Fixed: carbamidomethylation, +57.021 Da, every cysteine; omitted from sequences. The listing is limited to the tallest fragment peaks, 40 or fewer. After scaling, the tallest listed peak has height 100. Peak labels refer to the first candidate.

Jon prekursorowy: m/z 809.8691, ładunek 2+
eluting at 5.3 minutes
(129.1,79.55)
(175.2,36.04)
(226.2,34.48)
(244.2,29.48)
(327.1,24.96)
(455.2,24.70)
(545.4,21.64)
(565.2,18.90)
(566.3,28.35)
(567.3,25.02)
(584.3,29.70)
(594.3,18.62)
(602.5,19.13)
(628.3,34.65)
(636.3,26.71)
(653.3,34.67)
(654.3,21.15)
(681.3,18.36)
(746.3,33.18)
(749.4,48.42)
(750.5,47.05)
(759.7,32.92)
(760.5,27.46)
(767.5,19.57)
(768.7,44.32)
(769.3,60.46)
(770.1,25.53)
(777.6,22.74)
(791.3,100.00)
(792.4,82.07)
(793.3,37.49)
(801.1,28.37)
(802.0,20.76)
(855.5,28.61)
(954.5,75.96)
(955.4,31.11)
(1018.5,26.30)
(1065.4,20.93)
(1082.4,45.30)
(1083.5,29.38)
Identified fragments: 175.2 [y_1 +R] | 545.4 [y_4 +NQQ] | 855.5 [y_6 +YM(+15.99)] | 1018.5 [y_7 +Y] | 327.1 [b_3-H2O] | 455.2 [b_4-H2O] | 584.3 [b_5-NH3] | 746.3 [b_6-H2O or y_11(2+)] | 801.1 [precursor-H2O(2+)]
Likeliest peptide: QTDKQYYM(+15.99)NQQR (prob. 99%)
Modifications: oxidation on M8
Precursor mass error: +1.9 ppm
Explained intensity: 18%
Cleavages seen: 4 of 11
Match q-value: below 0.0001
Protein: Phosphoethanolamine transferase EptC (eptC, P0CB39)
Protein's organism: Escherichia coli
Measured neutral mass: 1617.724 Da
Order not shown by the fragments: Q1-Q5, Y7-M8, N9-Q11

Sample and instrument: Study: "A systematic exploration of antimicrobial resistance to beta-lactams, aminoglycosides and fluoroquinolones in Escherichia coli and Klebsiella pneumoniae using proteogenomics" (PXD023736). The sample originates from Escherichia coli. Sample details: material: cell pellet; medium: Mueller-Hinton II broth; time: overnight culture. Digest: trypsin. MS instrument: Orbitrap Fusion Lumos | fragmentation: HCD. Expect fragment mass errors of up to 0.5 m/z.